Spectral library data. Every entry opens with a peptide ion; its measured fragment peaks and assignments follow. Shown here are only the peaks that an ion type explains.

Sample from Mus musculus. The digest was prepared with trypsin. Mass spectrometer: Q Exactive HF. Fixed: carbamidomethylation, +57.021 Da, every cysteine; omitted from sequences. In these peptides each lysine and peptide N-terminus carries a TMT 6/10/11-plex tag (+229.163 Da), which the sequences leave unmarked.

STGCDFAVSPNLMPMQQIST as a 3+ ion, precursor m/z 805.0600
101.072,13 "imm. Q"
102.056,4 "y1-H2O"
104.054,6 "imm. M"
120.066,5 "y1"
120.081,66 "imm. F"
167.082,4 "internal SP-H2O"
184.108,4 "internal PN-CO"
185.093,5 "internal SP"
187.108,5 "internal VS"
189.087,8 "y2-H2O"
201.106,10 "internal MP-CO"
201.123,5 "internal IS"
207.098,8 "y2"
212.103,27 "internal PN"
229.101,11 "internal MP"
230.171,40 "whole tag"
257.125,10 "internal QQ"
260.107,4 "internal MQ"
299.136,6 "internal SPN"
317.203,6 "b1"
325.187,25 "internal PNL"
357.160,23 "internal PMQ"
412.220,6 "internal SPNL"
418.251,6 "b2"
456.228,6 "internal PNLM"
475.273,7 "b3"
485.219,21 "internal PMQQ"
553.283,5 "internal PNLMP"
598.302,5 "internal PMQQI"
607.310,3 "a4"
635.305,7 "b4"
750.331,100 "b5"
869.404,7 "a6"
897.399,34 "b6"
940.440,11 "a7"
968.437,46 "b7"
1039.507,4 "a8"
1067.507,14 "b8"
1136.527,5 "b9-H2O"
1154.538,8 "b9"
ID confidence: highly likely, 90%

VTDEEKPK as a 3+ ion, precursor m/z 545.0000
230.171,100 "whole tag"
301.244,12 "a1"
329.240,11 "b1"
376.276,20 "y1"
415.798,7 "y3²⁺"
430.286,4 "b2"
455.317,3 "y2-H2O"
473.329,43 "y2"
480.319,3 "y4²⁺"
535.837,2 "y5-H2O²⁺"
580.833,4 "b6²⁺"
652.877,10 "y7²⁺"
674.357,5 "b4"
803.398,10 "b5"
ID confidence: almost certain, 99%

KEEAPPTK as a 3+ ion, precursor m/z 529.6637
102.056,4 "imm. E"
230.171,100 "whole tag"
287.692,14 "y3²⁺"
294.218,4 "b1²⁺"
336.218,11 "y4²⁺"
358.739,25 "b2²⁺"
376.276,67 "y1"
423.261,67 "b3²⁺"
458.780,18 "b4²⁺"
477.325,17 "y2"
507.307,18 "b5²⁺"
574.377,45 "y3"
587.427,3 "b1"
671.430,46 "y4"
742.467,3 "y5"
817.519,11 "a3"
845.517,21 "b3"
888.554,9 "a4"
916.550,10 "b4"
ID confidence: almost certain, 99%

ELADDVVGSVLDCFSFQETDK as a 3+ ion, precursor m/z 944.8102
101.071,4 "imm. Q"
120.081,29 "imm. F"
133.043,8 "imm. C(cam)"
187.108,3 "internal SV"
207.113,5 "internal FS-CO"
226.119,17 "internal VGS-H2O"
229.118,4 "internal LD"
230.171,52 "whole tag"
235.108,3 "internal FS"
244.129,4 "internal VGS"
258.108,5 "internal QE"
276.066,7 "internal DC"
280.111,4 "internal CF-CO"
308.106,3 "internal CF"
328.187,3 "internal VLD"
331.218,3 "a1"
359.212,11 "b1"
376.276,66 "y1"
377.127,6 "internal CFS-H2O"
389.149,4 "internal LDC"
395.140,3 "internal CFS"
472.297,9 "b2"
491.304,16 "y2"
543.336,10 "b3"
592.352,26 "y3"
658.363,16 "b4"
703.384,5 "y4-H2O"
721.395,18 "y4"
773.390,100 "b5"
831.439,3 "y5-H2O"
832.430,10 "y5-NH3"
844.462,3 "a6"
849.454,10 "y5"
872.458,75 "b6"
971.528,20 "b7"
996.521,10 "y6"
1028.547,10 "b8"
1083.555,11 "y7"
1097.570,24 "b9-H2O"
1115.578,9 "b9"
1196.629,4 "b10-H2O"
1230.613,4 "y8"
ID confidence: almost certain, 99%